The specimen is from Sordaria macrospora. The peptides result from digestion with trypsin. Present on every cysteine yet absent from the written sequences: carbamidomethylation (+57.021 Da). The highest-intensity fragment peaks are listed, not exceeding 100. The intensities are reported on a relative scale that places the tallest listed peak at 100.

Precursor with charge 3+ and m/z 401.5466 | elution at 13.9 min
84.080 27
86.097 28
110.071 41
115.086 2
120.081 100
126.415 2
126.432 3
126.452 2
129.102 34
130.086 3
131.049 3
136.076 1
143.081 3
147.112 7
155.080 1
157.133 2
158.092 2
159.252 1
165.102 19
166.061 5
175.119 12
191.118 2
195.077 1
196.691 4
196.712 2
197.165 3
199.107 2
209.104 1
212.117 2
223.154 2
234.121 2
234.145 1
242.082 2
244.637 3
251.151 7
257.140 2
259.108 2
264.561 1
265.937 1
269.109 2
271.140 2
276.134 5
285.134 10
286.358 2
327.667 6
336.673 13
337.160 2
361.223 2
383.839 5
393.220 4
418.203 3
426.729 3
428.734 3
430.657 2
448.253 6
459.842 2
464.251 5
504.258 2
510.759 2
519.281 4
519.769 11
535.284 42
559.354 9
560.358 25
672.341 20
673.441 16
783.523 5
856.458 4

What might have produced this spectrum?
FQAALHSSVSR (confidence 99%)

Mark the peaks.
175.12 is y1+; 361.22 is y3+; 448.25 is y4+; 535.28 is y5+; 672.34 is y6+; 336.67 is y6++; 393.22 is y7++; 856.46 is y8+; 428.73 is y8++; 464.25 is y9++; 276.13 is b2+; 418.20 is b4+; 158.09 is y1-NH3+; 327.67 is y6-H2O++; 519.28 is y10-H2O++; 519.77 is y10-NH3++; 259.11 is b2-NH3+; 115.09 is int AA-CO; 143.08 is int AA; 223.15 is int LH-CO; 251.15 is int LH; 271.14 is int QAA; 86.10 is immonium L/I; 110.07 is immonium H; 120.08 is immonium F

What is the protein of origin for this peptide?
Telomere length regulation protein conserved domain-containing protein (SMACR_05821, A0A8S8ZMZ7), residues 802 to 812.